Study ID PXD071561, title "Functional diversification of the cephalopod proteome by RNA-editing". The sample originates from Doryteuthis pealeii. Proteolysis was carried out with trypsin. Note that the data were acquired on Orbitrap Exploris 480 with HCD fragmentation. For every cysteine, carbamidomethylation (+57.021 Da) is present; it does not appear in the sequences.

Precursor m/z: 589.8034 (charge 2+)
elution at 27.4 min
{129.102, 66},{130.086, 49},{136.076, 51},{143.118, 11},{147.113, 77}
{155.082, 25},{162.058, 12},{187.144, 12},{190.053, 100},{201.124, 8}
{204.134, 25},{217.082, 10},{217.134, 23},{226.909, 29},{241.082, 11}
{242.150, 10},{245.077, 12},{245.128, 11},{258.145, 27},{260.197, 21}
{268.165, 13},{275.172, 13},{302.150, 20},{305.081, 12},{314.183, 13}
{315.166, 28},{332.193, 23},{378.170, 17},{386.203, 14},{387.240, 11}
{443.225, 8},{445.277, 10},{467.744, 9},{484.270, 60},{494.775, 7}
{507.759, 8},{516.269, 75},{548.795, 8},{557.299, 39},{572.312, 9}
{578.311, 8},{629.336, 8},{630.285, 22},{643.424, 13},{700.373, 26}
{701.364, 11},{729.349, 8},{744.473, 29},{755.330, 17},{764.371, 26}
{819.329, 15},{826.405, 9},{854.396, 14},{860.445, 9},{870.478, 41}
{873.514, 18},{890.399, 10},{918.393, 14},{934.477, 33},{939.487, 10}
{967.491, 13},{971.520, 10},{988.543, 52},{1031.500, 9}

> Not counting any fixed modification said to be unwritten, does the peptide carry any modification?
Yes, it bears oxidation on M8.

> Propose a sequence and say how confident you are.
- FPGIADRM(+15.99)QK (firm)

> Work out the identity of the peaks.
* 129.102 = y1-H2O
* 130.086 = y1-NH3
* 147.113 = y1
* 217.134 = a2
* 242.150 = int(GIA)
* 245.128 = b2
* 258.145 = y2-NH3
* 268.165 = int(PGI)
* 275.172 = y2
* 302.150 = b3
* 467.744 = y8++
* 484.270 = y9-CH4SO++
* 507.759 = y9-NH3++
* 516.269 = y9++
* 578.311 = y4
* 629.336 = y5-CH4SO
* 700.373 = y6-CH4SO
* 764.371 = y6
* 870.478 = y8-CH4SO
* 934.477 = y8